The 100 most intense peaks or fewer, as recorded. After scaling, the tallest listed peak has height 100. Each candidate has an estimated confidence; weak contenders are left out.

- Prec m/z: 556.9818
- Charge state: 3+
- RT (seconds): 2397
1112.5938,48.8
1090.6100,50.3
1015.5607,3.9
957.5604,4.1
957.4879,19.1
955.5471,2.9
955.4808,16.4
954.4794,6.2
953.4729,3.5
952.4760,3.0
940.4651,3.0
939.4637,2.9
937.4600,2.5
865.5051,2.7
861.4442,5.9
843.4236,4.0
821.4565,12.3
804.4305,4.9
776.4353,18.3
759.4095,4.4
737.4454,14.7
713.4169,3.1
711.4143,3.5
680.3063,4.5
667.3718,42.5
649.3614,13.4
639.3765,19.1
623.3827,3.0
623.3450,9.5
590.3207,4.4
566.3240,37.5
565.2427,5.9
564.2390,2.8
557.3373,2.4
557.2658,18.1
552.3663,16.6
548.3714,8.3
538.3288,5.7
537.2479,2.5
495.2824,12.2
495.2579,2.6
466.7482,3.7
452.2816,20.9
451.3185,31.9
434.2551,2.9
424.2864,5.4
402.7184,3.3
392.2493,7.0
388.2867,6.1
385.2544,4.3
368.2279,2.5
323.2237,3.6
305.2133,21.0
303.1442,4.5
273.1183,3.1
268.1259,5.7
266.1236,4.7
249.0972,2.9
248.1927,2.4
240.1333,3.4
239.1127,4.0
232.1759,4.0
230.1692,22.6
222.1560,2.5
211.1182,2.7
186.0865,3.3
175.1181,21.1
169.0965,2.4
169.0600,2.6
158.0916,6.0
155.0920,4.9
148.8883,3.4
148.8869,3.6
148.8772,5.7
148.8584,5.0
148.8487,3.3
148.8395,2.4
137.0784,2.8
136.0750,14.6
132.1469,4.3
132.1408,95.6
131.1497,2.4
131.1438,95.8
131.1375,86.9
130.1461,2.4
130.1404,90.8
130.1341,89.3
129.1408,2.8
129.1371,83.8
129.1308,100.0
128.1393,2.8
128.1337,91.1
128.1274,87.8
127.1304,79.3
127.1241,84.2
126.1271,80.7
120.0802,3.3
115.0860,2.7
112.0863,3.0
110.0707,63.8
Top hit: [+304.2071]-FNTHQGQTK[+304.2071]
Confidence: very strong
Chemical formula: C61[13C]14H119N17[15N]4O21 | Explained intensity: 76% | Backbone bonds with an ion: 8 of 8 | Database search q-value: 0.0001 | Species: Mus musculus | Measured neutral mass: 1667.924 Da
Matched peaks: reporter (129.1308); reporter (131.1438); reporter (132.1408); reporter (128.1337); reporter (130.1404); reporter (130.1341); reporter (128.1274); reporter (131.1375); reporter (127.1241); reporter (129.1371); reporter (126.1271); reporter (127.1304); imm. H (110.0707); b3 (667.3718); b2 (566.3240); y1 (451.3185); whole tag (305.2133); b1 (452.2816); a3 (639.3765); a4 (776.4353); y2 (552.3663); y4 (737.4454); b3-H2O (649.3614); a2 (538.3288); a1 (424.2864); b4 (804.4305); reporter (132.1469); b5^2 (466.7482); b4^2 (402.7184); imm. F (120.0802); reporter (129.1408); reporter (128.1393); y5 (865.5051); b6^2 (495.2579); reporter (130.1461); reporter (131.1497)

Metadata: This sample is of Mus musculus origin. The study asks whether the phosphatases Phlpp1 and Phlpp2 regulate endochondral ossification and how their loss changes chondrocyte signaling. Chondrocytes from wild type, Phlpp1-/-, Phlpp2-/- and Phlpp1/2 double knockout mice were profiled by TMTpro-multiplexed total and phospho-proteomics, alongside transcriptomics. Sample conditions: material: chondrocytes; extract: total protein (unenriched); fraction: 12. Digestion of the proteins employed trypsin. These spectra were measured on Orbitrap Fusion Lumos.